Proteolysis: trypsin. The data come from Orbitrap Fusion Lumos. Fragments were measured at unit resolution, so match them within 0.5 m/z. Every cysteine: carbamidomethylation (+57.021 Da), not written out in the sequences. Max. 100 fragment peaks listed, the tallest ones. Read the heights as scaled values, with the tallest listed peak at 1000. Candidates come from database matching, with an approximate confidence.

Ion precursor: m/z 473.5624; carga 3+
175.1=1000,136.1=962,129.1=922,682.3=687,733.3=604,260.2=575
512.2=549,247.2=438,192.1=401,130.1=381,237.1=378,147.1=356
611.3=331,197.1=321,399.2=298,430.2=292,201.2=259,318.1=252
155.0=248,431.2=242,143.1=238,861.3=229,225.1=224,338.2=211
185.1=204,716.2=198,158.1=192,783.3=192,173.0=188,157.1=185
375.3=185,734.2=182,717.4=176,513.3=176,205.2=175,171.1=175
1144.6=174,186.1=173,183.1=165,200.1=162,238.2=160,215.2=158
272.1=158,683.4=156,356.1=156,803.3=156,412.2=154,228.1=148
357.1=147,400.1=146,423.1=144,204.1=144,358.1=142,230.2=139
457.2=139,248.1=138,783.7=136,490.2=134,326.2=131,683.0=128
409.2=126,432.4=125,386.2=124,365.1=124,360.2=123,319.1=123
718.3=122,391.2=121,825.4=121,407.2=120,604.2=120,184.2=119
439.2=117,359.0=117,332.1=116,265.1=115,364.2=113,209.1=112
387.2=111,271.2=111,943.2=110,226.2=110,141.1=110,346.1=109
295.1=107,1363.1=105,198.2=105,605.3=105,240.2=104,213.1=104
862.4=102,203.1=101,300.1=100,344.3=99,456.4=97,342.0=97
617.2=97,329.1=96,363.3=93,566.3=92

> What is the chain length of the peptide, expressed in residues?
Peptide length = 11 residues.

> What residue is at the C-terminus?
Arginine, symbol R.

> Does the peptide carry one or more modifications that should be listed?
Yes, it is modified: cyclisation to pyroglutamate on the N-terminus.

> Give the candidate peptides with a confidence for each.
[Gln->pyro-Glu]-QLTTMKEEHYR
Estimated confidence: 0.99

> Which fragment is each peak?
136.1 -> imm Y; 157.1 -> y(1)-H2O; 158.1 -> y(1)-NH3; 175.1 -> y(1); 197.1 -> a(2); 225.1 -> b(2); 326.2 -> b(3); 338.2 -> y(2); 409.2 -> b(4)-H2O; 457.2 -> y(3)-H2O; 604.2 -> y(4); 733.3 -> y(5); 734.2 -> y(5) isotope; 861.3 -> y(6); 862.4 -> y(6) isotope

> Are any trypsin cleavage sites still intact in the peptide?
Missed cleavages: 1; C-terminal to K6.